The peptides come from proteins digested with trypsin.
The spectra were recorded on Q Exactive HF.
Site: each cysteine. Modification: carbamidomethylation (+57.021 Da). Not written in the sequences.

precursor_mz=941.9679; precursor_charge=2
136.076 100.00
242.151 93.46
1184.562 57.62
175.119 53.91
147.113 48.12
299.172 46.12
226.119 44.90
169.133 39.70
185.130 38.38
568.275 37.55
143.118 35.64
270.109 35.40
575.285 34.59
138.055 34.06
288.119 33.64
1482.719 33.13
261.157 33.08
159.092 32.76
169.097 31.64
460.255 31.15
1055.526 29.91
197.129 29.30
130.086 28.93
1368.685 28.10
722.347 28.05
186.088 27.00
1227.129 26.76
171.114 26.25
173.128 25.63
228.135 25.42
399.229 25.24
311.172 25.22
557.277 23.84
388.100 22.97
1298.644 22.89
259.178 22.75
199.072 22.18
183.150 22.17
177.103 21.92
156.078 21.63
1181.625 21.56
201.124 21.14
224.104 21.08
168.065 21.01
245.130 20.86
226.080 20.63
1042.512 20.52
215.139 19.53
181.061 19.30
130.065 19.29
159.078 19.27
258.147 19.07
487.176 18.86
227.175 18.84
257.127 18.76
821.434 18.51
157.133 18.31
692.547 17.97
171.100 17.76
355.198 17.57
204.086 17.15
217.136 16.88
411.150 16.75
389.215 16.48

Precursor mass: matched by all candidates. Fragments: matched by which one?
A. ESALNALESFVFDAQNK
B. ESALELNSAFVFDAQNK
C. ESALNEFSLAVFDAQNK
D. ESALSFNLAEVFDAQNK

A. Series b and y, matched ions: 11 for A, 8 for B, 9 for C and 8 for D.

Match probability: 99%
Peak identities: y10 = 1184.56, y1 = 147.11, internal ALN = 299.17, b6-H2O = 568.28, b3-H2O = 270.11, y5 = 575.29, b3 = 288.12, y13 = 1482.72, y2 = 261.16, y4 = 460.26, y9 = 1055.53, y1-NH3 = 130.09, y12 = 1368.69, y6 = 722.35, y5-H2O = 557.28, b2-H2O = 199.07, y3 = 389.22